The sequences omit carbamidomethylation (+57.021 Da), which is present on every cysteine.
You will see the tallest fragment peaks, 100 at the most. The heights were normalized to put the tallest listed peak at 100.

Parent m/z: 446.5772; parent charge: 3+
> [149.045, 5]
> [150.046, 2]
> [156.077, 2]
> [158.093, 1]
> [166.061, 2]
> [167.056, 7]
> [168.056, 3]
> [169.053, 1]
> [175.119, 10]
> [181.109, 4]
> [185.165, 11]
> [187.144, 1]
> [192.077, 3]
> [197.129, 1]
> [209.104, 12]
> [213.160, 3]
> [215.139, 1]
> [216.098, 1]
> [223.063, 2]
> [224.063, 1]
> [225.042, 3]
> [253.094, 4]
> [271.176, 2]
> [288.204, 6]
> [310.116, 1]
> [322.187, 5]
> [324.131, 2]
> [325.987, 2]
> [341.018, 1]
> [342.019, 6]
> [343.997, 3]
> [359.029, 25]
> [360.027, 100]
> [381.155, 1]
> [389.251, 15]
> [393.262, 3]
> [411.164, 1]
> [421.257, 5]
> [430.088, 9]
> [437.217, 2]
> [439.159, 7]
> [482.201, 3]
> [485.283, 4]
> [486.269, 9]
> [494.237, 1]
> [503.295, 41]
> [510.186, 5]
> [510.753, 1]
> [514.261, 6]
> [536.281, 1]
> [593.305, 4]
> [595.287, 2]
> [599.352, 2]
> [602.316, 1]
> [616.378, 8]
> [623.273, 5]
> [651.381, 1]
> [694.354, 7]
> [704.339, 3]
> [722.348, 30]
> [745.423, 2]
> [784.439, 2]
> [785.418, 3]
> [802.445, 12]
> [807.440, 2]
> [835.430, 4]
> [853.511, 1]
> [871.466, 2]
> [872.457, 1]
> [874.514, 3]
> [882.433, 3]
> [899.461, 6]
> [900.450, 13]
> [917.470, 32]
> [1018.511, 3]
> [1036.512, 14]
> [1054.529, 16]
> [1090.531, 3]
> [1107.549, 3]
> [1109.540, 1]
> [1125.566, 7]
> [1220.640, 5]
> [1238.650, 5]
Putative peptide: VLAHN[+0.9840]GEINTLR (0.99)
Modified residues: deamidation on N5; Calculated mass: 1336.7099 Da; Precursor mass error: -0.1 ppm; Bond coverage: 11 of 11; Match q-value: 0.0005; Neutral mass: 1336.710 Da
Peak annotations:
  503.295 y4
  917.470 y8
  722.348 b7
  1054.529 y9
  389.251 y3
  1036.512 y9-18
  900.450 y8-17
  802.445 y7
  209.104 int. AH
  185.165 a2
  175.119 y1
  486.269 y4-17
  616.378 y5
  1125.566 y10
  694.354 a7
  439.159 int. HN[+0.9840]GE
  288.204 y2
  899.461 y8-18
  322.187 int. LAH
  1238.650 y11
  421.257 b4
  1220.640 y11-18
  593.305 b6
  253.094 int. HN[+0.9840]
  485.283 y4-18
  835.430 b8
  181.109 int. AH-28
  785.418 y7-17
  704.339 b7-18
  393.262 a4
  1107.549 y10-18
  213.160 b2
  271.176 y2-17
  324.131 int. AHN[+0.9840]
  807.440 a8
  784.439 y7-18
  599.352 y5-17
  745.423 y6
  437.217 int. LAHN[+0.9840]
  158.093 y1-17
  187.144 int. TL-28
  381.155 int. AHN[+0.9840]G
  536.281 b5
  216.098 int. NT
  197.129 int. TL-18
  215.139 int. TL
  310.116 int. HN[+0.9840]G

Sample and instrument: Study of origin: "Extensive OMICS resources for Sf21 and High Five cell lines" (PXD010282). Species in the dataset: Spodoptera frugiperda and Trichoplusia ni. Conditions of this sample: strain: High Five; material: cells; extract: tryptic peptides, high pH reversed-phase prefractionated; method: MaxQuant Andromeda peak list, HCD FTMS. The peptides come from proteins digested with trypsin. These are deconvoluted peaks, so an ion of higher charge, the precursor included, can appear at its 1+ m/z.